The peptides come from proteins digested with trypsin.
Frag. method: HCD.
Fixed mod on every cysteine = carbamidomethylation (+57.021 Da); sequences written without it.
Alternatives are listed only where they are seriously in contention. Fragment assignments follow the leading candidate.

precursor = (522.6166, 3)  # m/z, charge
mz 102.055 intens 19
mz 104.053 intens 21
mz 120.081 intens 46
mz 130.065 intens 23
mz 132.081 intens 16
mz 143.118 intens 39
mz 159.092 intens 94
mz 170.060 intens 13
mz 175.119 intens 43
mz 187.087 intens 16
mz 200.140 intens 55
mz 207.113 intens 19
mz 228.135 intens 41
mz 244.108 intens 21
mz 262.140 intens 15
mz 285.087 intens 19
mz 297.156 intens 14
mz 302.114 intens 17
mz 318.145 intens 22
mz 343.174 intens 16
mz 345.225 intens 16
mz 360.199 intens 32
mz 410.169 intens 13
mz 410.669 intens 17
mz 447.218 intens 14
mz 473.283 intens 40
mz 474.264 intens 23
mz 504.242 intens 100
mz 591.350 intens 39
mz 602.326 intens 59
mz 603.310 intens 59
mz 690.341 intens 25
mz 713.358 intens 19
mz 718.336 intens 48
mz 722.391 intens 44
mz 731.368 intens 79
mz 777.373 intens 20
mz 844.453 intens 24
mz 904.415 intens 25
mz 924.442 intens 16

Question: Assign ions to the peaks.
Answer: y6 = 731.368 | y5 = 602.326 | b7 = 722.391 | y1 = 175.119 | y4 = 473.283 | b6 = 591.350 | y3 = 360.199 | y7 = 844.453 | imm(M) = 104.053 | imm(E) = 102.055 | y6-18 = 713.358 | y3-17 = 343.174

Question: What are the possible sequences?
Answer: LPPPSVMIEEINAR
Conf.: 99%
Alternatives: none found
Likely co-fragmented peptide: GLGWVQFSSEEGLR (3+, m/z 522.26): b3 = 228.135 | y3 = 345.225 | y4 = 474.264 | y5 = 603.310 | y6 = 690.341 | y7 = 777.373 | y8 = 924.442